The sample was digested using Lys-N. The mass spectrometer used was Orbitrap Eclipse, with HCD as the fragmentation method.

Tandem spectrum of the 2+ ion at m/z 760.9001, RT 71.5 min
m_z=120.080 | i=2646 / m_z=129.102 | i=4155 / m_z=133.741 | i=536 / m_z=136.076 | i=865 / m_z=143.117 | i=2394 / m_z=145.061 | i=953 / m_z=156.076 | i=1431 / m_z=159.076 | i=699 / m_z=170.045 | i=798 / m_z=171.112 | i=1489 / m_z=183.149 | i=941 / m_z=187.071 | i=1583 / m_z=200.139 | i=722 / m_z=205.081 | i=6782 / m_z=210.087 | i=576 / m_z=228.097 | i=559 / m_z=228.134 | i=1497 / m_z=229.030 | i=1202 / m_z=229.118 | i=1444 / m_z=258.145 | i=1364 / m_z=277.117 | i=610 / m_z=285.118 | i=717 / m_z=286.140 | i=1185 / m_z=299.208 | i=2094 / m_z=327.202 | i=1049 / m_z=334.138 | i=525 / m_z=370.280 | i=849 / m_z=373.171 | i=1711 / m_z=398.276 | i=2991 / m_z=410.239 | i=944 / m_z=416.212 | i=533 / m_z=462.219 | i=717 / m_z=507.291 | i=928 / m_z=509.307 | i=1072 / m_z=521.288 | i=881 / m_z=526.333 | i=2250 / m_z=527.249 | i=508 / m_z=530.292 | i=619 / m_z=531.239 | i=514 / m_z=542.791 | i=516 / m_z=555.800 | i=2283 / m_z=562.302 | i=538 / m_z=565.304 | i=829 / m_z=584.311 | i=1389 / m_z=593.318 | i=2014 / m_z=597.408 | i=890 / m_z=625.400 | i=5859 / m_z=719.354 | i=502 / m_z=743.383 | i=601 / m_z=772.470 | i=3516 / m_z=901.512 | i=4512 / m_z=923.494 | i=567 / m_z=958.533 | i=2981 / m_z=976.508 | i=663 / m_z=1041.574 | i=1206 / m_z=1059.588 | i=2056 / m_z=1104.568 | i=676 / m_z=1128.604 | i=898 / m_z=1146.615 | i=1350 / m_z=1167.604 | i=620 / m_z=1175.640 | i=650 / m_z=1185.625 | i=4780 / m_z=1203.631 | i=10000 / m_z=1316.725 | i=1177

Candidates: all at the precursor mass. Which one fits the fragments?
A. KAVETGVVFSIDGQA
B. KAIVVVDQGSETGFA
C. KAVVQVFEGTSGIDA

C, peptide KAVVQVFEGTSGIDA.

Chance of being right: 99%
Assigned peaks:
y2 +DA	205.08
y5 +SGI	462.22
b2 +KA	200.14
b3 +V	299.21
b4 +V	398.28
b5 +Q	526.33
b6 +V	625.40
b7 +F	772.47
b8 +E	901.51
b9 +G	958.53
b10 +T	1059.59
b10^2	530.29
b11 +S	1146.62
b12 +G	1203.63
b13 +I	1316.73
y2-18	187.07
b5-17	509.31
b10-18	1041.57
b10-18^2	521.29
b11-18	1128.60
b12-18	1185.63
b12-18^2	593.32
a4	370.28
a6	597.41
a12	1175.64
internal AV-28	143.12
internal SG	145.06
internal GT	159.08
internal AV	171.11
internal VQ	228.13
internal ID	229.12
internal SGI	258.15
internal FE	277.12
internal GID	286.14
internal VVQ	327.20
internal FEG	334.14
internal SGID	373.17
imm F	120.08